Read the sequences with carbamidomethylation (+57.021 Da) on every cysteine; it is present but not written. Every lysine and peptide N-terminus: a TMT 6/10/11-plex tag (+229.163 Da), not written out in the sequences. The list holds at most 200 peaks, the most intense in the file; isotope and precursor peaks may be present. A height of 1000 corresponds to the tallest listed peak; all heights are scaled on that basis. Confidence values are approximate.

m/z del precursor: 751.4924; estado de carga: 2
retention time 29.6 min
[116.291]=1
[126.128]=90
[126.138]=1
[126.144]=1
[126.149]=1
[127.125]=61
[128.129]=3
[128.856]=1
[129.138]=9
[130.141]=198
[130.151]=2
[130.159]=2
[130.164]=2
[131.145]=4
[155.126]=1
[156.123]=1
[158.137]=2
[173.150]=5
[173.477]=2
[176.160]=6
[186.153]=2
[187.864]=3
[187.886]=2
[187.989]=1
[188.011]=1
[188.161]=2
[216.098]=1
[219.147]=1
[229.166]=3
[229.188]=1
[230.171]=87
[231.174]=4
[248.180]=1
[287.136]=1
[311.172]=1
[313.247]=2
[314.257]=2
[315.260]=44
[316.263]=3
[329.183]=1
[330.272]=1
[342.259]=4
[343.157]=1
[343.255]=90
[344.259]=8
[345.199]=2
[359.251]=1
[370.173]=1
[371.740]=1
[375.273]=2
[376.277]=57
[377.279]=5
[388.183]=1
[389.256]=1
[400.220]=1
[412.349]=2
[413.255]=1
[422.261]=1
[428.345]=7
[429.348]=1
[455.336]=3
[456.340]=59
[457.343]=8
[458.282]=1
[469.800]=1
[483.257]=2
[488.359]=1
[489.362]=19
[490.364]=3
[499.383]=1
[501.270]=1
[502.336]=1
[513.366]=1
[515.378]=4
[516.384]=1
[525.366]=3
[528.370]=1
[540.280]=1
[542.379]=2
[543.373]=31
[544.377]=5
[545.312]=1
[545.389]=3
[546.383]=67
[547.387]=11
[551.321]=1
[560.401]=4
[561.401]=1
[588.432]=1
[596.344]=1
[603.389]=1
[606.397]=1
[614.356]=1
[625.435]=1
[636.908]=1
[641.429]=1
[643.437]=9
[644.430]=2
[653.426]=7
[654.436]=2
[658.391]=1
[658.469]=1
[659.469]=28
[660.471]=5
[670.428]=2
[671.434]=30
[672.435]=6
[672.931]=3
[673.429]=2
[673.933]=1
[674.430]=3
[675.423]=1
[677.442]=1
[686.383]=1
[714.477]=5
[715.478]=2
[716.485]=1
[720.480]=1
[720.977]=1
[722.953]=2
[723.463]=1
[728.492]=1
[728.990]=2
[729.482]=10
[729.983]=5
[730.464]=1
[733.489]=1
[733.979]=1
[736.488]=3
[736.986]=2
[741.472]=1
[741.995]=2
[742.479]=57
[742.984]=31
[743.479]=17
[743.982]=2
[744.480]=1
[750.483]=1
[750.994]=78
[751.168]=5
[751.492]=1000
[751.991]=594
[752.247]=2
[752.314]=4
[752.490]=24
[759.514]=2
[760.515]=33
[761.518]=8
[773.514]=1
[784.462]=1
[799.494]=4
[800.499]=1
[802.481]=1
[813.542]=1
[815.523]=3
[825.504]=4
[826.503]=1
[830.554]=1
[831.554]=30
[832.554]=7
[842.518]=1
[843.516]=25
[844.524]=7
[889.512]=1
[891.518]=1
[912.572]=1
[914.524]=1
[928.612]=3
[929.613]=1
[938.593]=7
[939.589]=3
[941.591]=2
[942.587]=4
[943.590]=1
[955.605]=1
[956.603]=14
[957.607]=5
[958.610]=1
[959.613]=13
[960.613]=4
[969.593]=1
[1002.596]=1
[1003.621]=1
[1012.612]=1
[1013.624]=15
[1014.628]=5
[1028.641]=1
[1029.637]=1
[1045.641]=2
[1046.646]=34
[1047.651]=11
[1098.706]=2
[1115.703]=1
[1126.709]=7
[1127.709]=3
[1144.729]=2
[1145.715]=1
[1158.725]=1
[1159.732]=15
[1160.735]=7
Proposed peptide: ILSQATLGLK
Match confidence: 0.99
Close rivals: -
Monoisotopic mass: 1500.9645 Da; Mass error: +3.8 ppm; Matched intensity: 88%; Neutral mass: 1500.970 Da; Order taken from the database: none
Marked peaks: y_1 (376.277), y_2 (489.362), y_3 (546.383), y_4 (659.469), y_5 (760.515), y_6 (831.554), y_7 (959.613), y_8 (1046.646), y_9 (1159.732), b_1 (343.255), b_2 (456.340), b_3 (543.373), b_4 (671.434), b_6 (843.516), b_7 (956.603), b_8 (1013.624), b_9 (1126.709), y_1-NH3 (359.251), y_3-H2O (528.370), y_6-H2O (813.542), y_7-NH3 (942.587), y_8-H2O (1028.641), b_3-H2O (525.366), b_4-H2O (653.426), b_6-H2O (825.504), b_7-H2O (938.593), a_1 (315.260), a_2 (428.345), a_3 (515.378), a_4 (643.437), a_6 (815.523), a_7 (928.612), precursor++ (751.492), internal SQ (216.098), internal SQA (287.136), internal LSQ-H2O (311.172), internal LSQ (329.183), internal SQAT (388.183), internal LSQA (400.220), intact tag (230.171), reporter ion (126.128), reporter ion (127.125), reporter ion (128.129), reporter ion (129.138), reporter ion (130.141), reporter ion (131.145), intact tag isotope (231.174), a_1 isotope (316.263), b_1 isotope (344.259), y_1 isotope (377.279), a_2 isotope (429.348), b_2 isotope (457.343), y_2 isotope (490.364), a_3 isotope (516.384), b_3 isotope (544.377), y_3 isotope (547.387), y_4 isotope (660.471), b_4 isotope (672.435), precursor++ isotope (751.991), precursor++ 2nd isotope (752.490), y_5 isotope (761.518), b_6-H2O isotope (826.503), y_6 isotope (832.554), b_6 isotope (844.524), a_7 isotope (929.613), b_7-H2O isotope (939.589), y_7-NH3 isotope (943.590), b_7 isotope (957.607), b_7 2nd isotope (958.610), y_7 isotope (960.613), b_8 isotope (1014.628), y_8-H2O isotope (1029.637), y_8 isotope (1047.651), b_9 isotope (1127.709), y_9 isotope (1160.735)
Probable co-eluting peptide: DLSIANAVLK, charge 2, m/z 751.47; its peaks: b_2 (458.282), b_3 (545.312), y_3 (588.432), y_5 (773.514), b_7 (914.524)

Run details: Species of origin: Chlamydomonas reinhardtii. Experimental condition: material: extracellular vesicles from culture medium. The protease here was trypsin. Instrument and fragmentation method: Orbitrap Fusion, HCD.